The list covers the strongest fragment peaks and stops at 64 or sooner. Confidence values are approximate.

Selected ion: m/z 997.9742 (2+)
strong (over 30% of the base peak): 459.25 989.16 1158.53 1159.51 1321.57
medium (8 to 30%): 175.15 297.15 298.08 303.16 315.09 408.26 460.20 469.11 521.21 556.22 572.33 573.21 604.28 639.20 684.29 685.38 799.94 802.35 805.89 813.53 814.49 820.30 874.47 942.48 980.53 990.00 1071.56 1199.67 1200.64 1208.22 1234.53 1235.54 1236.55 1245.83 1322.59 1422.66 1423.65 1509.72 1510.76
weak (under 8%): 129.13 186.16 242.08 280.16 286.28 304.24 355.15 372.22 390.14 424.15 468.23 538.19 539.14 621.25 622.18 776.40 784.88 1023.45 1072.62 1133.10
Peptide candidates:
#1 QGEGNSTYSEEQLLGVQR, confident
Molecular formula: C82H131N25O33
Precursor error: -0.1 ppm
Matched intensity: 65%
From protein: DnaJ homolog subfamily C member 18 (DNAJC18, Q9H819)
Location: 59-76
Species: Homo sapiens
Explained peaks: 175.15 is y1 | 186.16 is b2 | 297.15 is b3-H2O | 298.08 is b3-NH3 | 303.16 is y2 | 315.09 is b3 | 355.15 is b4-NH3 | 372.22 is b4 | 459.25 is y4 | 460.20 is y4 isotope | 468.23 is b5-H2O | 469.11 is b5-NH3 | 556.22 is b6-NH3 | 572.33 is y5 | 573.21 is b6 | 685.38 is y6 | 813.53 is y7 | 814.49 is y7 isotope | 820.30 is b8-NH3 | 942.48 is y8 | 989.16 is parent-H2O++ | 1071.56 is y9 | 1072.62 is y9 isotope | 1158.53 is y10 | 1159.51 is y10 isotope | 1321.57 is y11 | 1322.59 is y11 isotope | 1422.66 is y12 | 1423.65 is b13 | 1509.72 is y13 | 1510.76 is y13 isotope

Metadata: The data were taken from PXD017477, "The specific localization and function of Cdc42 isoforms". The sample was obtained from Homo sapiens. Sample details: strain: HEK; material: cell lysate; extract: GFP-Trap immunoprecipitation, on-bead trypsin/LysC digest; time: 2 days after transfection. The proteins were cleaved with trypsin. Peptides were fragmented with HCD and the spectra were recorded on Orbitrap Fusion. Fragment masses are of low resolution, good to about 0.5 m/z.